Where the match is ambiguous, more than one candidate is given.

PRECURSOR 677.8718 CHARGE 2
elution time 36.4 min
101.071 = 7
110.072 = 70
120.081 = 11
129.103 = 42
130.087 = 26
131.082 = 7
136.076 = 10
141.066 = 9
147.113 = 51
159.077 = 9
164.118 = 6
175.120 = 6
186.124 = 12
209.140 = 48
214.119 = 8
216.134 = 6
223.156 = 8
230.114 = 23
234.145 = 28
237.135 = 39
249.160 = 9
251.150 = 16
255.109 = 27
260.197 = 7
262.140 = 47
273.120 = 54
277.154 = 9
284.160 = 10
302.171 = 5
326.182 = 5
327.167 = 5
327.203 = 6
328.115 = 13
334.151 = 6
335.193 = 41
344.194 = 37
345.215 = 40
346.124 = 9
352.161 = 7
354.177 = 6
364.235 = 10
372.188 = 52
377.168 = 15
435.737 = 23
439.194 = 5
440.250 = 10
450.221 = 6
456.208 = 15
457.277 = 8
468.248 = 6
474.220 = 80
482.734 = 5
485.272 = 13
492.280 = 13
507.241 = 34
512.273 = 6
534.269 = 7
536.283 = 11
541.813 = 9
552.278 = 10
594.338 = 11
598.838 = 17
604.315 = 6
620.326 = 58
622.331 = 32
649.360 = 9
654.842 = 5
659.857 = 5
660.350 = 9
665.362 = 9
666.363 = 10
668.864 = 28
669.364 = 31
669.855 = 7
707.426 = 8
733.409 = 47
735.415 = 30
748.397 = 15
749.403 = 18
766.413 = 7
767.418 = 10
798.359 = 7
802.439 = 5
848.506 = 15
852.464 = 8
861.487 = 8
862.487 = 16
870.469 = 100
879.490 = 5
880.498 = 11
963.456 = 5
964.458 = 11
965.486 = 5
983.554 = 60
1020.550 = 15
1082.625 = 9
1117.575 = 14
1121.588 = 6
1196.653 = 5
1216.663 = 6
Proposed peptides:
1. GTNVLHILGDTSK | 99%
PTMs: none; Formula: C58H99N17O20; From protein: Fimbria/pilus periplasmic chaperone (GPY51_07850, A0A6L9JLK8); Location: 92-104; Taxon: Photorhabdus laumondii; Precursor neutral mass: 1353.729 Da; Residues the ladder does not order: none
Peak labels: 147.11 is y1, 234.15 is y2, 335.19 is y3, 450.22 is y4, 507.24 is y5, 620.33 is y6, 733.41 is y7, 870.47 is y8, 435.74 is y8++, 983.55 is y9, 492.28 is y9++, 1082.63 is y10, 541.81 is y10++, 598.84 is y11++, 649.36 is y12++, 159.08 is b2, 273.12 is b3, 372.19 is b4, 485.27 is b5, 622.33 is b6, 735.42 is b7, 848.51 is b8, 1020.55 is b10, 1121.59 is b11, 129.10 is y1-H2O, 130.09 is y1-NH3, 216.13 is y2-H2O, 852.46 is y8-H2O, 141.07 is b2-H2O, 255.11 is b3-H2O, 354.18 is b4-H2O, 468.25 is b5-NH3, 604.32 is b6-H2O, 131.08 is a2, 344.19 is a4, 457.28 is a5, 594.34 is a6, 707.43 is a7, 668.86 is parent-H2O++, 186.12 is internal NV-CO, 214.12 is internal NV, 223.16 is internal LH-CO, 251.15 is internal LH, 327.20 is internal NVL, 364.24 is internal LHI, 110.07 is imm(H), 669.36 is parent-H2O++ 13C, 669.86 is parent-H2O++ 13C2

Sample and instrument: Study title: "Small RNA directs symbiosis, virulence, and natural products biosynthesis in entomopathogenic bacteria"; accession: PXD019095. The sample under study is from Photorhabdus laumondii. Digestion protease: trypsin. Tandem mass spectra were obtained on Q Exactive.